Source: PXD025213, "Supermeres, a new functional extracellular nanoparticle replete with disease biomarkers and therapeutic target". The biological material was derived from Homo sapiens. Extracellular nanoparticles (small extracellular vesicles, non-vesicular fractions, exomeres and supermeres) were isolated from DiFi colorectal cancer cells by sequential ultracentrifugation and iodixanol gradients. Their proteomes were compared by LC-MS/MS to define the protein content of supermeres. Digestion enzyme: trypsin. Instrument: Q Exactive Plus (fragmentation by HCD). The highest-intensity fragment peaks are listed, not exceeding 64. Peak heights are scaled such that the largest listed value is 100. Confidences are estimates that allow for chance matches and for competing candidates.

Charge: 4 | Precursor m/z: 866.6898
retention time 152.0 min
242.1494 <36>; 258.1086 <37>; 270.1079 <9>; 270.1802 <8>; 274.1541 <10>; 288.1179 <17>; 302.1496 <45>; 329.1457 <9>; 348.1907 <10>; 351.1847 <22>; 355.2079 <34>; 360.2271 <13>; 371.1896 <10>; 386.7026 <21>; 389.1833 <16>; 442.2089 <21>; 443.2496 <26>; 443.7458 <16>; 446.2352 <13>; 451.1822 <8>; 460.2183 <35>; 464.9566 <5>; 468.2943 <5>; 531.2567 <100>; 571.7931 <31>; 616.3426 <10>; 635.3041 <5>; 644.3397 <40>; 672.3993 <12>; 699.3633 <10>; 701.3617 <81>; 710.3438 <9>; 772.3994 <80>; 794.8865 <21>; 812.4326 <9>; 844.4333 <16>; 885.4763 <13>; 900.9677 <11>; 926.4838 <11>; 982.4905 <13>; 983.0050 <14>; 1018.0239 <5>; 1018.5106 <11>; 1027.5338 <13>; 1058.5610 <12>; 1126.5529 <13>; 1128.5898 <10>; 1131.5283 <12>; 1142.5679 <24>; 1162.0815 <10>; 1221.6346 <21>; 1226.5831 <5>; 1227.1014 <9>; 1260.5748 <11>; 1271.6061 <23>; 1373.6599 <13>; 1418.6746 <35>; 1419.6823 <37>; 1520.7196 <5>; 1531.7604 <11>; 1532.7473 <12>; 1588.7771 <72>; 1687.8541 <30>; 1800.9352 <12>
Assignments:
| m/z | ion |
|---|---|
| 355.21 | y3 +HAK |
| 468.29 | y4 +I |
| 699.36 | y6 +C[+57.0215]A |
| 812.43 | y7 +L |
| 926.48 | y8 +N |
| 1027.53 | y9 +T |
| 571.79 | y10(2+) +D |
| 1271.61 | y11 +E |
| 1418.67 | y12 +F |
| 1531.76 | y13 +L |
| 1588.78 | y14 +G |
| 794.89 | y14(2+) |
| 1687.85 | y15 +V |
| 844.43 | y15(2+) |
| 1800.94 | y16 +L |
| 900.97 | y16(2+) |
| 982.49 | y17(2+) +Y |
| 1018.02 | y18(2+) +A |
| 302.15 | b2 +[+26.0157]-FQ |
| 389.18 | b3 +S |
| 460.22 | b4 +A |
| 531.26 | b5 +A |
| 644.34 | b6 +I |
| 701.36 | b7 +G |
| 772.40 | b8 +A |
| 885.48 | b9 +L |
| 1142.57 | b11 +QE |
| 1373.66 | y25-17(2+) |
| 442.21 | b4-18 |
| 274.15 | a2 |
| 616.34 | a6 |
| 242.15 | internal LQ |
| 258.11 | internal QE |
| 270.11 | internal EAS-18 |
| 270.18 | internal LVG |
| 288.12 | internal EAS |
| 329.15 | internal QEA |
| 348.19 | internal AYL |
| 371.19 | internal LQE |
| 451.18 | internal SEAY |
| 1419.68 | y12+i |
Best hit: [+26.0157]-FQSAAIGALQEASEAYLVGLFEDTNLC[+57.0215]AIHAK (90%)
PTMs: an acetaldehyde adduct on the N-terminus and carbamidomethylation on C27; Calculated mass: 3462.7130 Da; Precursor mass error: +4.9 ppm; Cleavages seen: 24 of 31; Protein match: Histone H3.3 (H3-3A, P84243); Protein's organism: Homo sapiens; Order not shown by the fragments: F1-Q2, Q10-E11, A12-E14, C27-A28, H30-K32